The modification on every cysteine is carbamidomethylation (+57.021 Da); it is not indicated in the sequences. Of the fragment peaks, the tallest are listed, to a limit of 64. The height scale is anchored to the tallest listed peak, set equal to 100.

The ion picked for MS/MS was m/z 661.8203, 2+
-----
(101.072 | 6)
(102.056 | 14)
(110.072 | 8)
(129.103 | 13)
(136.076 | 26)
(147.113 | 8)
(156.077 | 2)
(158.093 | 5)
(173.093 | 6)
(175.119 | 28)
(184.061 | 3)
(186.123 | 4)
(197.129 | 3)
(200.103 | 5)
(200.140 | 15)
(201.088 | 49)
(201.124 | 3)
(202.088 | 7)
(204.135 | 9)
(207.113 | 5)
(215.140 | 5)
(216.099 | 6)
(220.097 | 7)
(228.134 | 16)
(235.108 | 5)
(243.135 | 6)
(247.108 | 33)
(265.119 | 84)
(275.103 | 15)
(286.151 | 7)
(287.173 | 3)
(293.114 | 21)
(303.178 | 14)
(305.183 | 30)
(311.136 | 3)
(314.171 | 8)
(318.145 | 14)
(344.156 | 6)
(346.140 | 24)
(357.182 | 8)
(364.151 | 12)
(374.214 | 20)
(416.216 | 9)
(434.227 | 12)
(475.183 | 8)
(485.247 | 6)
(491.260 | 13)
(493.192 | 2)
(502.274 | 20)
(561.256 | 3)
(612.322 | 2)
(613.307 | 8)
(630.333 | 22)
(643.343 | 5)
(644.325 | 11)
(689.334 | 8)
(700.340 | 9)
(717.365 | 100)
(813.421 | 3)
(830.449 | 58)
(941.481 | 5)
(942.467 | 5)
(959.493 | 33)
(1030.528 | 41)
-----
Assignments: y1 at 175.119 | y2 at 303.178 | y3 at 374.214 | y4 at 502.274 | y5 at 630.333 | y6 at 717.365 | y7 at 830.449 | y8 at 959.493 | y9 at 1030.528 | b2 at 293.114 | b3 at 364.151 | b4 at 493.192 | y1-NH3 at 158.093 | y2-NH3 at 286.151 | y4-NH3 at 485.247 | y5-NH3 at 613.307 | y6-NH3 at 700.340 | y7-NH3 at 813.421 | y8-H2O at 941.481 | y8-NH3 at 942.467 | b2-H2O at 275.103 | b3-H2O at 346.140 | b4-H2O at 475.183 | a1 at 102.056 | a2 at 265.119 | AE-CO internal at 173.093 | QA internal at 200.103 | AE internal at 201.088 | LS internal at 201.124 | YA-CO internal at 207.113 | EL-CO internal at 215.140 | SQ internal at 216.099 | YA internal at 235.108 | EL internal at 243.135 | AEL internal at 314.171 | SQQ internal at 344.156 | Q immonium at 101.072 | Y immonium at 136.076
Peptide: EYAELSQQAQR
ID confidence: 99%
Also possible: none
Calculated mass: 1321.6262 Da | Backbone bonds with an ion: 9 of 10 | Order not fixed by the main ion series: E1-Y2

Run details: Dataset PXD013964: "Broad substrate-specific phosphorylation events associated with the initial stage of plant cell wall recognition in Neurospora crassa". The material is from Neurospora crassa. The sample: strain: FGSC 2489; genotype: wild type; medium: Vogel's salts, pre-grown on 2% sucrose; treatment: D-xylose; dose: 2 mM; time: 2 minute. The digestion used trypsin. Instrument used: Q Exactive.